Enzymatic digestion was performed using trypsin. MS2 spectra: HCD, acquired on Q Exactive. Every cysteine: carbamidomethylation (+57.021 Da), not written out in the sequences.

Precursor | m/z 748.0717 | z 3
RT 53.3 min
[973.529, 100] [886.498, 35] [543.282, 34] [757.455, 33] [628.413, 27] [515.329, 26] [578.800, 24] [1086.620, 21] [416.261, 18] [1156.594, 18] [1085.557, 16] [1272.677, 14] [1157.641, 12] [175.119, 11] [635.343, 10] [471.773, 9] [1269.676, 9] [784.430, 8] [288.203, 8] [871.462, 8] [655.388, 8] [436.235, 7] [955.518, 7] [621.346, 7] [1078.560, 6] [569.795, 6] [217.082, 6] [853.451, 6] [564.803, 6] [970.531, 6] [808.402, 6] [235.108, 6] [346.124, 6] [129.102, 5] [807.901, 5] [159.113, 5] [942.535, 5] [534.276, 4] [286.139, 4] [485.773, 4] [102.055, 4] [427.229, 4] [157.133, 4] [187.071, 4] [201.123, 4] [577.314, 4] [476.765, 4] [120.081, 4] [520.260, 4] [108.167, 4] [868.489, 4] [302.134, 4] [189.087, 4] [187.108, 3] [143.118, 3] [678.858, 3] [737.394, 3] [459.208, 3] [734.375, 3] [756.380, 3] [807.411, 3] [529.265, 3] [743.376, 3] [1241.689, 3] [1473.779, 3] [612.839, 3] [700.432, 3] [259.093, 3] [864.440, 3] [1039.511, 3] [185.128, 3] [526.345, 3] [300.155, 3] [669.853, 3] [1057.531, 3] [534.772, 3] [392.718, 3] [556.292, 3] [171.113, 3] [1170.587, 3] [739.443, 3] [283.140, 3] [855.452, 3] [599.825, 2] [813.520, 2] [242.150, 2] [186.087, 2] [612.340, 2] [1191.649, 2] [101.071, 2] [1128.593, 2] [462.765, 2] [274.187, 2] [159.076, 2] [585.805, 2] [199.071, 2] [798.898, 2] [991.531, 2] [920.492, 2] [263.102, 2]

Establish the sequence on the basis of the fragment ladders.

The precursor appears at m/z 748.0717 with charge 3+; its neutral mass is 2241.193 Da.

y series read C-terminus first; origin at water plus a proton (19.018):
y1 175.119: +156.101 = R
y2 288.203: +113.084 = L/I
y3 416.261: +128.058 = Q
y4 515.329: +99.068 = V
y5 628.413: +113.084 = L/I
y6 757.455: +129.042 = E
y7 886.498: +129.043 = E
y8 973.529: +87.031 = S
y9 1086.620: +113.091 = L/I
y10 1157.641: +71.021 = A
y11 1272.677: +115.036 = D
Beyond the last y ion, up to the whole peptide (MH+): 969.52 = an unresolved gap

The b-ion series, read from the N-terminus, with a start of 1.007 (one proton):
b(n) 526.345: +525.338 = an unresolved gap
b(n) 655.388: +129.043 = E
b(n) 784.430: +129.042 = E
b(n) 871.462: +87.032 = S
b(n) 970.531: +99.069 = V
b(n) 1085.557: +115.026 = D
b(n) 1156.594: +71.037 = A
b(n) 1269.676: +113.082 = L/I

These steps get as far as [gap 525.338]EESVDALSEELVQLR, leaving the gaps open. Mass does not tell L from I, so L stands for either.

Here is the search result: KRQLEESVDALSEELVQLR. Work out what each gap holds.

525.338: KRQL, 525.339 by calculation
Peptide mass: 2241.196 Da (calculated).

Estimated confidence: 99%
Fragment ions: y(8)+ (973.529) | y(7)+ (886.498) | b(9)++ (543.282) | y(6)+ (757.455) | y(5)+ (628.413) | y(4)+ (515.329) | b(10)++ (578.800) | y(9)+ (1086.620) | y(3)+ (416.261) | b(10)+ (1156.594) | b(9)+ (1085.557) | y(11)+ (1272.677) | y(10)+ (1157.641) | y(1)+ (175.119) | b(11)++ (635.343) | b(11)+ (1269.676) | b(6)+ (784.430) | y(2)+ (288.203) | b(7)+ (871.462) | b(5)+ (655.388) | b(7)++ (436.235) | y(8)-H2O+ (955.518) | b(10)-H2O++ (569.795) | internal ES (217.082) | b(7)-H2O+ (853.451) | b(8)+ (970.531) | b(14)++ iso1 (808.402) | internal EES (346.124) | b(14)++ (807.901) | internal SV-CO (159.113) | a(8)+ (942.535) | b(9)-H2O++ (534.276) | internal VDA (286.139) | b(8)++ (485.773) | E immonium (102.055) | b(7)-H2O++ (427.229) | internal AL-CO (157.133) | internal DA (187.071) | internal LS (201.123) | b(8)-H2O++ (476.765) | y(7)-H2O+ (868.489) | internal SVD (302.134) | internal ES-CO (189.087) | internal SV (187.108) | b(12)++ (678.858) | internal LEES (459.208) | b(13)-H2O++ (734.375) | b(13)++ (743.376) | a(11)+ (1241.689) | internal EE (259.093) | b(15)++ (864.440) | internal AL (185.128) | b(4)+ (526.345) | internal DAL (300.155) | b(12)-H2O++ (669.853) | b(9)-NH3++ (534.772) | b(6)++ (392.718) | y(6)-H2O+ (739.443) | internal QL (242.150) | Q immonium (101.071) | a(10)+ (1128.593) | internal DA-CO (159.076) | internal ES-H2O (199.071) | b(14)-H2O++ (798.898)